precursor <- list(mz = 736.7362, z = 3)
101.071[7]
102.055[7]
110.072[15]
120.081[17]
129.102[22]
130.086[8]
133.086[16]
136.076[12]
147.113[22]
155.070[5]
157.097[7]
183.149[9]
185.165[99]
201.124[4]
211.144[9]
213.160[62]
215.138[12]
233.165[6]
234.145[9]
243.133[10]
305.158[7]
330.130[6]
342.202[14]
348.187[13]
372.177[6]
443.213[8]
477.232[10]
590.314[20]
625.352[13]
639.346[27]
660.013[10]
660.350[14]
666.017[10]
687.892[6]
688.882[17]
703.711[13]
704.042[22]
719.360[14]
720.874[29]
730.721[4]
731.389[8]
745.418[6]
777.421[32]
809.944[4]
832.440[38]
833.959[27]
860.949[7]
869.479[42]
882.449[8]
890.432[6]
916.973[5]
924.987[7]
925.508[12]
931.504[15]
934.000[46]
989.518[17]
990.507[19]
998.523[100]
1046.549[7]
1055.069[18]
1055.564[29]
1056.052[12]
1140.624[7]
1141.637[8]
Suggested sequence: VLEEALLSREHVLELENSK 99%
Modifications: none
Molecular formula: C96H162N26O33
Calculated monoisotopic mass: 2207.1798 Da
Precursor error: +3.2 ppm
Share of listed intensity explained: 80%
Cleavages seen: 16 of 18
From protein: A-kinase anchor protein 1, mitochondrial (AKAP1, Q92667)
Location: 214-232
Observed mass: 2207.187 Da
Order not shown by the fragments: S8-E10
Fragment ions: imm. E = 102.055, imm. H = 110.072, y1-H2O = 129.102, y1-NH3 = 130.086, y1 = 147.113, a2 = 185.165, int. LS = 201.124, b2 = 213.160, int. LE-CO = 215.138, y2 = 234.145, int. LE = 243.133, int. EEA = 330.130, b3 = 342.202, y3 = 348.187, int. LEE = 372.177, int. LEEA = 443.213, y4 = 477.232, y5 = 590.314, b11++ = 639.346, y17+++ = 666.017, b12++ = 688.882, y18+++ = 703.711, y18+++ 13C = 704.042, y6 = 719.360, y12++ = 720.874, b13++ = 745.418, y13++ = 777.421, b14++ = 809.944, y7 = 832.440, y14++ = 833.959, y15++ = 869.479, y16-H2O++ = 924.987, y8 = 931.504, y16++ = 934.000, y17-H2O++ = 989.518, y17++ = 998.523, y18-NH3++ = 1046.549, y18++ = 1055.069, y18++ 13C = 1055.564, b10 = 1140.624, b10 13C = 1141.637

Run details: Species of origin: Homo sapiens. enzyme=trypsin. Fragmentation = HCD.